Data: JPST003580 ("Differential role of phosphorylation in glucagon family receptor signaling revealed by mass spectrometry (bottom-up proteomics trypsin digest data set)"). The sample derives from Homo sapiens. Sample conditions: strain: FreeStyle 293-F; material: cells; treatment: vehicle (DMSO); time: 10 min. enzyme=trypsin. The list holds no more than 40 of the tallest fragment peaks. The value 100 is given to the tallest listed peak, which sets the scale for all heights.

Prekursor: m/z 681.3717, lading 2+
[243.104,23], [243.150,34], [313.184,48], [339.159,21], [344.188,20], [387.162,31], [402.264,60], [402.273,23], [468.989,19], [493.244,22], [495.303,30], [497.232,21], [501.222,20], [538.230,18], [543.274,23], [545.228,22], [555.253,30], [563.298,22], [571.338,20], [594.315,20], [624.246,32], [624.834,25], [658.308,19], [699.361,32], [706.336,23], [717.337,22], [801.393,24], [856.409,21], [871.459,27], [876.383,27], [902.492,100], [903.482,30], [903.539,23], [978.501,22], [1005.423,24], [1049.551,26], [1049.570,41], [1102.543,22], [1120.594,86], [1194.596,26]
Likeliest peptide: LQAFREVQ(+0.98)ELK
Conf.: favoured
Other possibilities: LQAFR(+0.98)EVQELK, outside chance
The fragments leave the site open.
Assignments for the first candidate:
- 902.492: y7
- 1120.594: y9
- 313.184: b3
- 1049.570: y8
- 624.834: y10++
- 543.274: b9-NH3++
- 1102.543: b9